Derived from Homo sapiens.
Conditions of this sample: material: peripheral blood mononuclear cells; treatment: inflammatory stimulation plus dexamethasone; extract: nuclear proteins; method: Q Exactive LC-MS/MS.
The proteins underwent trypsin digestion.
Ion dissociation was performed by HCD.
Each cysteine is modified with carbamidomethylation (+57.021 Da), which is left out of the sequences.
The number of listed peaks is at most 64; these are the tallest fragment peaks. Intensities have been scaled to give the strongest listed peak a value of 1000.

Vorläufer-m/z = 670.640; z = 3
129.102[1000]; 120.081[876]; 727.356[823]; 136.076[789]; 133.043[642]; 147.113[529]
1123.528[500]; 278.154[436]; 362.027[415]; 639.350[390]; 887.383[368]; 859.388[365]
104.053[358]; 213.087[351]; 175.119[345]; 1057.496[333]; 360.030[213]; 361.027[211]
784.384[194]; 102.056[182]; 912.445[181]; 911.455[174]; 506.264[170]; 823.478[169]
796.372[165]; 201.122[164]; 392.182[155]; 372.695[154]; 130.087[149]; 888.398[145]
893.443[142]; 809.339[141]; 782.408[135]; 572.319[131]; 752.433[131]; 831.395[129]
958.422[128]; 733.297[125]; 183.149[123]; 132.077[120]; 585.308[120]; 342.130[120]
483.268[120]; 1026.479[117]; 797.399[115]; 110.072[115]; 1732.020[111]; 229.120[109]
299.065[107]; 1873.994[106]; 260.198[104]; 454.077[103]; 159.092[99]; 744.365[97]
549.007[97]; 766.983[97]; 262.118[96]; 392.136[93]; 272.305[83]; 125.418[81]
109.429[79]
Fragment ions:
ion	m/z
y1 +K	147.11
y2 +M	278.15
y4 +DI	506.26
y6 +LY	782.41
y7 +E	911.46
y8 +D	1026.48
y9 +P	1123.53
b6	727.36
b7 +C	887.38
y1-H2O	129.10
y1-NH3	130.09
y7-H2O	893.44
a7	859.39
internal PDE	342.13
internal LYD	392.18
E immonium	102.06
M immonium	104.05
C(cam) immonium	133.04
Y immonium	136.08
First choice: MPRVENCPDELYDIMK
Confidence: almost certain
PTMs: only the fixed ones | Formula: C85H136N22O28S3 | Precursor neutral mass: 2008.898 Da | Residues whose order the peaks leave open: M1-N6, L11-Y12, D13-I14